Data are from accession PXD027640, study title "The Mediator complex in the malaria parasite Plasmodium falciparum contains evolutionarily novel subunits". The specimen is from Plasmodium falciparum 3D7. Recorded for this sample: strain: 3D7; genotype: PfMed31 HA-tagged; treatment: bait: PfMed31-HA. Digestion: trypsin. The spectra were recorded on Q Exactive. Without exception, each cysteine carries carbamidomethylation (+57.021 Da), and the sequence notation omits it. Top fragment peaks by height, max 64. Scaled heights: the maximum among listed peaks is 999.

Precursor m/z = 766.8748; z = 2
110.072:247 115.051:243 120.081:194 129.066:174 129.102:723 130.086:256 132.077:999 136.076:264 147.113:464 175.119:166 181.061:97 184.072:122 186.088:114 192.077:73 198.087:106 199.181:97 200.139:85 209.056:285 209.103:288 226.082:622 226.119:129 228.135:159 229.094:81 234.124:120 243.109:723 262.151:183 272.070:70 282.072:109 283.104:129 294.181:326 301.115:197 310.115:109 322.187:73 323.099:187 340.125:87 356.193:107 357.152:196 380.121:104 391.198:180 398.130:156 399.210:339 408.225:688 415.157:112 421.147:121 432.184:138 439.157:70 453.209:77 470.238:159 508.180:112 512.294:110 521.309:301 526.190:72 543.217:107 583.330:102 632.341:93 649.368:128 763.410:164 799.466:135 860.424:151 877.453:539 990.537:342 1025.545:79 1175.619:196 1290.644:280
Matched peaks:
ion	m/z
immonium F	120.08
y1-H2O	129.10
y1-NH3	130.09
y1	147.11
int GQ	186.09
int IN-CO	200.14
b2-NH3	226.08
int IN	228.14
int NN	229.09
b2	243.11
y2	294.18
int QDG	301.12
b3-H2O	340.13
int QIN	356.19
int NNQ	357.15
y3-NH3	391.20
b4-NH3	398.13
y3	408.23
b4	415.16
int QINN	470.24
y4	521.31
b5-NH3	526.19
b5	543.22
y5-NH3	632.34
y5	649.37
y6	763.41
y7-NH3	860.42
y7	877.45
y8	990.54
y10	1175.62
y11	1290.64
Candidates, best first:
1. NQDGQINNQINFK | 0.99
Mods: none
Formula: C64H101N21O23
Monoisotopic mass: 1531.7379 Da
Protein: Nucleolar preribosomal GTPase, putative (PF3D7_0528800, Q8I3H9)
Protein positions: 450-462
Organism: Plasmodium falciparum